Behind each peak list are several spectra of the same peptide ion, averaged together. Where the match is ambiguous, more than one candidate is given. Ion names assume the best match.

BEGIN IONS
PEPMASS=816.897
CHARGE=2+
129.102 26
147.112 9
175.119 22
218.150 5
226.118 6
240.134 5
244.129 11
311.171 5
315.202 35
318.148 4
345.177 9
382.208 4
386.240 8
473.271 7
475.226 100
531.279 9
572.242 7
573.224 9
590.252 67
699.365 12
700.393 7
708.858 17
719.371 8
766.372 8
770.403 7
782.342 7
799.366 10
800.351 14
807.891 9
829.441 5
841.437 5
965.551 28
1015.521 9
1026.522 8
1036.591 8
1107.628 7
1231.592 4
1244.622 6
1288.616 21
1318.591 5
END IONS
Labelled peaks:
147.112 → y1+ +K
218.150 → y2+ +A
315.202 → y3+ +P
386.240 → y4+ +A
473.271 → y5+ +S
700.393 → y7+ +NL
829.441 → y8+ +E
1015.521 → y9+ +W
1231.592 → y11+ +SE
1288.616 → y12+ +G
708.858 → y13++ +K
766.372 → y14++ +N[+0.9840]
345.177 → b3+ +TN[+0.9840]K
1318.591 → b12+
129.102 → y1-H2O+
807.891 → prec-H2O++
240.134 → int(APA)
Proposed peptide: TN[+0.9840]KGSEWENLSAPAK
ID confidence: 0.99
PTMs: deamidation on N2
Intensity explained: 34%
Bonds covered: 12 of 14
Species: Escherichia coli
Order taken from the database: S5-E6, N9-L10

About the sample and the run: Origin (species): Escherichia coli. The data were collected using HCD fragmentation.